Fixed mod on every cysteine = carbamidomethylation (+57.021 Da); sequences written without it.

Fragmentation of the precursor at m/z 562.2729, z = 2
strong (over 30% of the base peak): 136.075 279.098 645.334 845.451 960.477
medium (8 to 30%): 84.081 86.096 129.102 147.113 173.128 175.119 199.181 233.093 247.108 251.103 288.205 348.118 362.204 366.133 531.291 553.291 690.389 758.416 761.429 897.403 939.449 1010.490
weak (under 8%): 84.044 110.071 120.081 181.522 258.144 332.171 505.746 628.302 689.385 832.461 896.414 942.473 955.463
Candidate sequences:
1) YDSLNNEIR: 99%
Modified residues: none
Chemical formula: C47H74N14O18
Precursor mass error: +0.6 ppm
Matched intensity: 66%
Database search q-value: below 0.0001
Organism: Toxoplasma gondii
Observed mass: 1122.531 Da
Order taken from the database: N6-E7
Fragment annotation:
mz,ion
845.45,y7+
136.08,imm. Y
645.33,y5+
960.48,y8+
279.10,b2+
251.10,a2+
86.10,imm. L/I
758.42,y6+
175.12,y1+
531.29,y4+
288.21,y2+
366.13,b3+
348.12,b3-H2O+
628.30,y5-NH3+
942.47,y8-H2O+
84.04,imm. E-H2O

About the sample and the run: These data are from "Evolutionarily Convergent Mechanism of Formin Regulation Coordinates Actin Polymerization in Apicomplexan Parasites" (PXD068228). The specimen is from Toxoplasma gondii ME49. Sample details: strain: ME49; extract: in-gel tryptic digest. Protein cleavage by trypsin. The peptides were measured on Orbitrap Eclipse.